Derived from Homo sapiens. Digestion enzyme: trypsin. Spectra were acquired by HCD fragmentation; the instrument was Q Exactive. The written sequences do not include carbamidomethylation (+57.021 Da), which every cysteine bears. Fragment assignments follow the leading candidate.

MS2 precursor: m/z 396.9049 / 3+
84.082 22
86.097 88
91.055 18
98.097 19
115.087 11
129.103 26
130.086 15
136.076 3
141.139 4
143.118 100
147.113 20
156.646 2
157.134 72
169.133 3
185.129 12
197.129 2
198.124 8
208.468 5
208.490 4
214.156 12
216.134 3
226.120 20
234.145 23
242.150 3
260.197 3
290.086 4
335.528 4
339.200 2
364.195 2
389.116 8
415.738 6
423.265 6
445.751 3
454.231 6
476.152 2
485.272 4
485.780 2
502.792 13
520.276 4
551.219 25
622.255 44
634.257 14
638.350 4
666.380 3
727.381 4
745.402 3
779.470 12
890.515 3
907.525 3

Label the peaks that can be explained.
y1 +K = 147.11, y2 +L = 260.20, y3 +Y = 423.27, y5 +DK = 666.38, y6 +I = 779.47, y7 +Q = 907.53, y8(2+) +P = 502.79, y8(3+) = 335.53, b2 +AI = 185.13, b6 = 638.35, y1-H2O = 129.10, y1-NH3 = 130.09, y7-NH3 = 890.52, y7-NH3(2+) = 445.75, a2 = 157.13, internal-PQID = 454.23, internal-QIDK = 485.27, internal-IDKY = 520.28, Imm-K-NH3 = 84.08, Imm-L/I = 86.10, Imm-Y = 136.08

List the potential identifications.
AIPQIDKYLK
P(correct): 99%